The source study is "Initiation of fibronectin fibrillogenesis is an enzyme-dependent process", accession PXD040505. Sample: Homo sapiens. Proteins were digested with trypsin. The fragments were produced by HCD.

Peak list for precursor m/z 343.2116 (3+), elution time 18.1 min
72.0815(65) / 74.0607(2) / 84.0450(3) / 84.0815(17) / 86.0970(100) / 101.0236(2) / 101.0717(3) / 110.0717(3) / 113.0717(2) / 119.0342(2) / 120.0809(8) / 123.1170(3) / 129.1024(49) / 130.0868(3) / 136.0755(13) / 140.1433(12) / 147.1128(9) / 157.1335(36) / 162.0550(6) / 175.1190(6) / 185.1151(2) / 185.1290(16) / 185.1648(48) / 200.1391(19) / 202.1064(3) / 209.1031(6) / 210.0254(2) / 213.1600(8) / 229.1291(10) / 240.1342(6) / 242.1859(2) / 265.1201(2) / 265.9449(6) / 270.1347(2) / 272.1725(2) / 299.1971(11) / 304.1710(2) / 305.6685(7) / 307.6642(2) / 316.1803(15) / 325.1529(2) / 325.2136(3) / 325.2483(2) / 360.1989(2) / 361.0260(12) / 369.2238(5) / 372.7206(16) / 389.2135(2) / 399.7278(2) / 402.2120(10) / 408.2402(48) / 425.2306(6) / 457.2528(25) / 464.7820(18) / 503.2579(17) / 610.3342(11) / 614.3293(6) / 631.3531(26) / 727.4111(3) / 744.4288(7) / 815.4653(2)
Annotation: 147.1128 -> y(1) +K, 74.0607 -> y(1)++, 389.2135 -> y(3) +NQ, 503.2579 -> y(4) +N, 631.3531 -> y(5) +K, 316.1803 -> y(5)++, 744.4288 -> y(6) +L, 372.7206 -> y(6)++, 815.4653 -> y(7) +A, 408.2402 -> y(7)++, 464.7820 -> y(8)++ +I, 213.1600 -> b(2) +VI, 129.1024 -> y(1)-H2O, 130.0868 -> y(1)-NH3, 614.3293 -> y(5)-NH3, 307.6642 -> y(5)-NH3++, 727.4111 -> y(6)-NH3, 399.7278 -> y(7)-NH3++, 185.1648 -> a(2), 157.1335 -> int. IA-CO, 185.1290 -> int. IA, 242.1859 -> int. LK, 72.0815 -> imm V, 84.0450 -> imm Q-NH3, 84.0815 -> imm K-NH3, 86.0970 -> imm L/I, 101.0717 -> imm Q
Sequence: VIALKNNQK
ID confidence: 99%
Not ruled out: n/a
Mods: none
Elemental formula: C45H82N14O13
Theoretical neutral mass: 1026.6186 Da
Share of listed intensity explained: 71%
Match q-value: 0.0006
Taxon: Homo sapiens
Termini: one end was not made by the enzyme
Stretches of unproven order: N7-Q8